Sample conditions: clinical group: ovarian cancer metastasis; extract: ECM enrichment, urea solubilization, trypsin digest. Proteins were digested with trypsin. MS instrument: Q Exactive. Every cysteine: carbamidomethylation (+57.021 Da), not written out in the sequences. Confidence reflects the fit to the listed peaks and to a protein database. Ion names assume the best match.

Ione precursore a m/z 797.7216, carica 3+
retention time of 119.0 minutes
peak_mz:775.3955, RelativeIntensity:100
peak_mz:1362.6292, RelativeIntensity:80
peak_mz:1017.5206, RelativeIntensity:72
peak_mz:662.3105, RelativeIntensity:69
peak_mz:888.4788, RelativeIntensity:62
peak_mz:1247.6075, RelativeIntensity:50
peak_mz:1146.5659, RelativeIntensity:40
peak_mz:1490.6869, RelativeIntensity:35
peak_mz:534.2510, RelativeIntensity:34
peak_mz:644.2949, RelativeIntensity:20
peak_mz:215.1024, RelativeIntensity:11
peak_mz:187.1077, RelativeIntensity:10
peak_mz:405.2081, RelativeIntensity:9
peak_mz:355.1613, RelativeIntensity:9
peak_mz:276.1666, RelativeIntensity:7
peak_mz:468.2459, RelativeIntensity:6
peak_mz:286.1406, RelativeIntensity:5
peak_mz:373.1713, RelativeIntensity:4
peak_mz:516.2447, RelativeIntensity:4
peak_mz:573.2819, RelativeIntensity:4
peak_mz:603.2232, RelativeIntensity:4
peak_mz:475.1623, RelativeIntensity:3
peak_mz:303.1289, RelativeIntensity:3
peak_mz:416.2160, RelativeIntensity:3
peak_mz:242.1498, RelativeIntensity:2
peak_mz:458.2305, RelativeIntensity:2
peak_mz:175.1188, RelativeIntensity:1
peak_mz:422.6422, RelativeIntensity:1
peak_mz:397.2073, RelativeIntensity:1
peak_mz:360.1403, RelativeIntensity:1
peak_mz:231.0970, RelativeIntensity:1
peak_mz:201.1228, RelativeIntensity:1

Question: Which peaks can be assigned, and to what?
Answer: 775.3955 is y6; 1362.6292 is y11; 1017.5206 is y8; 662.3105 is y5; 888.4788 is y7; 1247.6075 is y10; 1146.5659 is y9; 1490.6869 is y12; 534.2510 is y4; 644.2949 is y5-H2O; 215.1024 is b2; 187.1077 is a2; 405.2081 is y3; 355.1613 is b4-H2O; 276.1666 is y2; 468.2459 is b5-H2O; 286.1406 is b3; 373.1713 is b4; 516.2447 is y4-H2O; 573.2819 is b6; 303.1289 is int(SSQ); 416.2160 is int(LSSQ); 242.1498 is int(QL); 175.1188 is y1; 360.1403 is int(TQ[Deamidated]E); 231.0970 is int(TQ[Deamidated]); 201.1228 is int(SL)

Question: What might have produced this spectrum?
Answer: DVASLSSQLQDTQ[Deamidated]ELLQEETR
Probability correct: 98%
Also possible: nothing close

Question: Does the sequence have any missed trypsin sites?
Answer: Count: 0.

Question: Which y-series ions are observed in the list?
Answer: y1, y2, y3, y4, y5, y6, y7, y8, y9, y10, y11 and y12.

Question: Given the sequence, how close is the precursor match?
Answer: Error in ppm: -0.8 (calculated m/z 797.7222).

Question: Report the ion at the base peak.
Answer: The peak at m/z 775.3955 is y6: the last 6 residues (LQEETR), charge 1+.